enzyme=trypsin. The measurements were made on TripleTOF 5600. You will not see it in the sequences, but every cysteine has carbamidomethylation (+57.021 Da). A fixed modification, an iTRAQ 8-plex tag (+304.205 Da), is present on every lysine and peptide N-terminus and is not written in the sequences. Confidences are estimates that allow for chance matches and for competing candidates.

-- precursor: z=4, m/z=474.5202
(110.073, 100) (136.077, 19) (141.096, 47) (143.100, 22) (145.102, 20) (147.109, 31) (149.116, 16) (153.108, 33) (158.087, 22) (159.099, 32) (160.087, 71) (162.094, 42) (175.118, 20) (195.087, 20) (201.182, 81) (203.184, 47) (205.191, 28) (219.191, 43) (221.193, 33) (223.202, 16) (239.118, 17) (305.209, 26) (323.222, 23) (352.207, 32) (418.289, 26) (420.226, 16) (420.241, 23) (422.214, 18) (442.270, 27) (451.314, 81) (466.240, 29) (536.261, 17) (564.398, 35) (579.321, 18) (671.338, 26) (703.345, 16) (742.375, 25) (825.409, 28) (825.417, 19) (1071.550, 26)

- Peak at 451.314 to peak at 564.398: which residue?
  With a residue mass of 113.084, leucine or isoleucine (L/I) matches the gap of 113.084.

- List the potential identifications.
  HGDGATLDIM[Oxidation]LK
Confidence: high
Alternatives: none in contention

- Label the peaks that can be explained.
  y1 (451.314) | y2 (564.398) | b1 (442.270) | b4 (671.338) | b5 (742.375) | b6²⁺ (422.214) | b8²⁺ (536.261) | b6-H2O (825.417) | imm(H) (110.073) | intact tag (305.209)

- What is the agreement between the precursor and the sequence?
  Expected m/z 474.5184; deviation +3.9 ppm.

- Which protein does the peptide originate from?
  Puromycin-sensitive aminopeptidase (Npepps, Q11011), residues 755 to 766.